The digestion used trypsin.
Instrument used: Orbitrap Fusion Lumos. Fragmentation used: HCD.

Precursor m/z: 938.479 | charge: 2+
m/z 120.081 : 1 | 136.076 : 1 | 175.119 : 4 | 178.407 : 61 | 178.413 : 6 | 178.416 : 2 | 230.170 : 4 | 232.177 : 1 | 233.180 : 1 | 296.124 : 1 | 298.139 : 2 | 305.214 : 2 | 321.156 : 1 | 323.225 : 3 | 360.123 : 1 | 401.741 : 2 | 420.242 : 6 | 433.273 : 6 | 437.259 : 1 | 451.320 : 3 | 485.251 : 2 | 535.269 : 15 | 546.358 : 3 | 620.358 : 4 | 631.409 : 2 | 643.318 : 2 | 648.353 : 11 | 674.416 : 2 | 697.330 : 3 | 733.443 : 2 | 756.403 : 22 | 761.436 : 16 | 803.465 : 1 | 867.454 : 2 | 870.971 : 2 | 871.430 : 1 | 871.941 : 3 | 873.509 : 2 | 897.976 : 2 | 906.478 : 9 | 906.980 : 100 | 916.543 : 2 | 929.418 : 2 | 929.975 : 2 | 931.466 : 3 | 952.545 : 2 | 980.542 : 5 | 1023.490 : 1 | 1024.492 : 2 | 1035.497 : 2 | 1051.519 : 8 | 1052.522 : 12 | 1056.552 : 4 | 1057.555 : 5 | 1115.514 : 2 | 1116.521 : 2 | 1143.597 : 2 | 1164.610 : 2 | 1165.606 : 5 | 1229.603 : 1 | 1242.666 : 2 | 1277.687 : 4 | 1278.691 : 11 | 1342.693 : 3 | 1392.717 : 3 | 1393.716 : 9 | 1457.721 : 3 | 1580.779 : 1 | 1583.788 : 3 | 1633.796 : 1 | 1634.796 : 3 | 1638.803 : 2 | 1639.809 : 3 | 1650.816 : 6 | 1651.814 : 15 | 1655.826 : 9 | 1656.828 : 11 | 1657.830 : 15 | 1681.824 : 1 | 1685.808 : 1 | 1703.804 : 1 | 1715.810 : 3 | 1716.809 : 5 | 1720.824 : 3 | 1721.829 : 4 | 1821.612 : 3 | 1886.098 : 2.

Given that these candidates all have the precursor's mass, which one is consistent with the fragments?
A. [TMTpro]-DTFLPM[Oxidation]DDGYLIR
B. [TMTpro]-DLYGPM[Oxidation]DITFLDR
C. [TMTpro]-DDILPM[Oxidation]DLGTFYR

Answer C: [TMTpro]-DDILPM[Oxidation]DLGTFYR. The number of matched b and y ions is 2 for A, 2 for B and 10 for C.

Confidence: high, 99%
Annotation: 120.081 (Imm-F), 136.076 (Imm-Y), 175.119 (y1), 305.214 (cleaved tag), 321.156 (y2-NH3), 420.242 (b1), 485.251 (y3), 535.269 (b2), 620.358 (a3), 643.318 (y5), 648.353 (b3), 733.443 (a4), 756.403 (y6), 761.436 (b4), 871.430 (y7), 906.478 (parent-CH4SO^2), 1051.519 (y9-CH4SO), 1056.552 (b7-CH4SO), 1057.555 (b7-CH4SO 13C), 1115.514 (y9), 1116.521 (y9 13C), 1164.610 (y10-CH4SO), 1277.687 (y11-CH4SO), 1392.717 (y12-CH4SO)